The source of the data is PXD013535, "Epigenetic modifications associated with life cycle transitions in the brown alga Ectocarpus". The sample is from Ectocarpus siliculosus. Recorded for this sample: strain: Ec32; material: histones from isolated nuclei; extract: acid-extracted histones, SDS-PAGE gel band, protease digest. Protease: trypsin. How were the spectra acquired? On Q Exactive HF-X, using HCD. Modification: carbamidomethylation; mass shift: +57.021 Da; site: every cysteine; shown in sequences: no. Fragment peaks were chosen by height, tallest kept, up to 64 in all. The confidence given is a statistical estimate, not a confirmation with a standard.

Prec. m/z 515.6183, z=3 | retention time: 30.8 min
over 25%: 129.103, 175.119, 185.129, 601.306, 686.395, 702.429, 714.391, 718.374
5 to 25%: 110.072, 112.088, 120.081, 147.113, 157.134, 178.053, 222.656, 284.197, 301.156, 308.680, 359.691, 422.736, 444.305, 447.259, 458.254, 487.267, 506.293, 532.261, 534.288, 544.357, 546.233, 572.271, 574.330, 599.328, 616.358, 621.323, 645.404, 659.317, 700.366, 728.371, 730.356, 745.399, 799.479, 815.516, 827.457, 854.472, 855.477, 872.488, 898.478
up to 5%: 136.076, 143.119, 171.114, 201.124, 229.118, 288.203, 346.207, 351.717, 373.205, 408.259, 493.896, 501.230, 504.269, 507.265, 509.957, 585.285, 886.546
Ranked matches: {"RTASANIIPSSTGAAK": "almost certain, 99%"}
Mods: none
Chemical formula: C64H113N21O23
Explained intensity: 46%
Bonds covered: 9 of 15
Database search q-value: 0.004
Protein: Glyceraldehyde-3-phosphate dehydrogenase (GAP, D7FSU9)
Protein's organism: Ectocarpus siliculosus
Peptide ends: one end was not made by the enzyme
Stretches of unproven order: R1-A5, G13-A15
Ion assignments:
ion	m/z
imm. R-NH3	112.088
y1-H2O+	129.103
y1+	147.113
y2-NH3+	201.124
b6++	301.156
y4+	346.207
y8++	359.691
y5+	447.259
b5+	487.267
internal-PSSTGA	501.230
b10++	506.293
y6+	534.288
b6+	601.306
y7+	621.323
a7+	686.395
y8-H2O+	700.366
b7+	714.391
y8+	718.374